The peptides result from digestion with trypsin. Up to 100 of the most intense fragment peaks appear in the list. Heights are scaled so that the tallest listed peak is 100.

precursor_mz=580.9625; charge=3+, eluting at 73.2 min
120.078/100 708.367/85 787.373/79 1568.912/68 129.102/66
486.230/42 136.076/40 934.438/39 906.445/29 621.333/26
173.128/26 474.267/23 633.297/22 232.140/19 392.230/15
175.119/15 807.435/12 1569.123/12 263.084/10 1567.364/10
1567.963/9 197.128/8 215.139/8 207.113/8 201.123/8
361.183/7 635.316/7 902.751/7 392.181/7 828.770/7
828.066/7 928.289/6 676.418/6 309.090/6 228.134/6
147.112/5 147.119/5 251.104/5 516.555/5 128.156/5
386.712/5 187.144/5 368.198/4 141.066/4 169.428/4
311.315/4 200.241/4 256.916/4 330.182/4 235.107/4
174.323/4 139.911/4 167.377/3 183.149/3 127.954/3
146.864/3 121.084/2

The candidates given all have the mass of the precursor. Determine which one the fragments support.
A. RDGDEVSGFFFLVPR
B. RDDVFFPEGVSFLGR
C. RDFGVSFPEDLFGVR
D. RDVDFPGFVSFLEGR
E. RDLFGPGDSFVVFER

Best fit: D

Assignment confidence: almost certain
Peaks accounted for:
m/z 120.078: immonium F
m/z 175.119: y1
m/z 232.140: y2
m/z 235.107: b4-NH3++
m/z 361.183: y3
m/z 474.267: y4
m/z 486.230: b4
m/z 621.333: y5
m/z 633.297: b5
m/z 635.316: internal-PGFVSF
m/z 708.367: y6
m/z 787.373: b7
m/z 807.435: y7
m/z 906.445: a8
m/z 934.438: b8